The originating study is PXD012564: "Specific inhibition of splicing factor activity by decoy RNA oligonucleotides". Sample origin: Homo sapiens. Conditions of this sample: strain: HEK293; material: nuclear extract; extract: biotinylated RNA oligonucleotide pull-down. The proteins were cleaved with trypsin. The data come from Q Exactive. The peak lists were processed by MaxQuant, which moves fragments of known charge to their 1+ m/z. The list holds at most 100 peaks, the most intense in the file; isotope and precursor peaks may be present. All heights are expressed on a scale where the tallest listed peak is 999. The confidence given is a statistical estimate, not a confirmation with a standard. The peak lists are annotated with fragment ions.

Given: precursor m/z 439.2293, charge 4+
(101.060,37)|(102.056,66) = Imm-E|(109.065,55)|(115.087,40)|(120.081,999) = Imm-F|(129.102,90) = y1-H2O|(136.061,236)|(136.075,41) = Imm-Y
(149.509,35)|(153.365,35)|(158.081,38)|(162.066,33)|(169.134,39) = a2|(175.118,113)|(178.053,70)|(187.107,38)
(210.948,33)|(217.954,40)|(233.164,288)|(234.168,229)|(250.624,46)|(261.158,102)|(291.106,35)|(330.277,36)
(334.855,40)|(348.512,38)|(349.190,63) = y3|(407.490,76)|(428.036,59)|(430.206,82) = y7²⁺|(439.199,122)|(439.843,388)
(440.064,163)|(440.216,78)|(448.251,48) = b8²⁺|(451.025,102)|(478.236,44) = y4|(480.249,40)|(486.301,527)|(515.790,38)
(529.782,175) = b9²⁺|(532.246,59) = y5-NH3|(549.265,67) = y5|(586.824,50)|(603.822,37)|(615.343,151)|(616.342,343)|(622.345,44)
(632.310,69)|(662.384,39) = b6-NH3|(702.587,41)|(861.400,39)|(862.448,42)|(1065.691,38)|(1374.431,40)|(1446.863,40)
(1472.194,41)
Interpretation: VPTKRPTDYFAEMAK - high
Mods: none
Molecular formula: C79H124N20O23S
Calculated monoisotopic mass: 1752.8869 Da
Explained intensity: 30%
Bonds covered: 5 of 14
Protein's organism: Homo sapiens
Measured neutral mass: 1752.888 Da
Order not fixed by the main ion series: V1-D8, M13-K15